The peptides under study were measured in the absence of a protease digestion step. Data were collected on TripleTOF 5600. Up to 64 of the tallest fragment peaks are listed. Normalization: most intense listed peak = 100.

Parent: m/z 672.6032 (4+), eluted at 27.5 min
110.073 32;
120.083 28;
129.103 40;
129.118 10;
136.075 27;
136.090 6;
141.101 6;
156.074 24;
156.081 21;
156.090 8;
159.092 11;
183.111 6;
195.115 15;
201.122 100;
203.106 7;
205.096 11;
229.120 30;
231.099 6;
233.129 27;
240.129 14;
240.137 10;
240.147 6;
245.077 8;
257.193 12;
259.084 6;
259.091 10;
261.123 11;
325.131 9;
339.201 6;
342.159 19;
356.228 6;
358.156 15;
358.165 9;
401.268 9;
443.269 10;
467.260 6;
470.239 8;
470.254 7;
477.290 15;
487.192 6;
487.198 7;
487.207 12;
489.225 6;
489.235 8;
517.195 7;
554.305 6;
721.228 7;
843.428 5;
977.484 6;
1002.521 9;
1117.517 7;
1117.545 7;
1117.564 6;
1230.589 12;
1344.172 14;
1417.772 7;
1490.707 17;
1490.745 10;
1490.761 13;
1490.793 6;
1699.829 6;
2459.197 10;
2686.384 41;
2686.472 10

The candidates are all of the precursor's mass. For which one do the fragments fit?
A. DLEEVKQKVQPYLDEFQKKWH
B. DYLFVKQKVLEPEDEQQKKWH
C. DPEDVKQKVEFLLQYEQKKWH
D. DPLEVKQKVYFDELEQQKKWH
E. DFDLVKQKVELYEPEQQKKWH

DLEEVKQKVQPYLDEFQKKWH, labeled A. b and y ions matched to peaks: 10 for A, 3 for B, 4 for C, 3 for D and 3 for E.

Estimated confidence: 0.99
Annotated peaks: a2 (201.122); immonium H (110.073); b2 (229.120); immonium F (120.083); immonium Y (136.075); internal PY-CO (233.129); y1 (156.074); y2 (342.159); b4 (487.207); internal PY (261.123); immonium W (159.092); y11 (1490.745); internal EE (259.091); b3 (358.165); y7 (1002.521); internal PYLD (489.235); internal DE (245.077); y3 (470.254); y8 (1117.545); internal EE-CO (231.099); internal VKQ (356.228); y13-H2O (1699.829); b14^2 (843.428)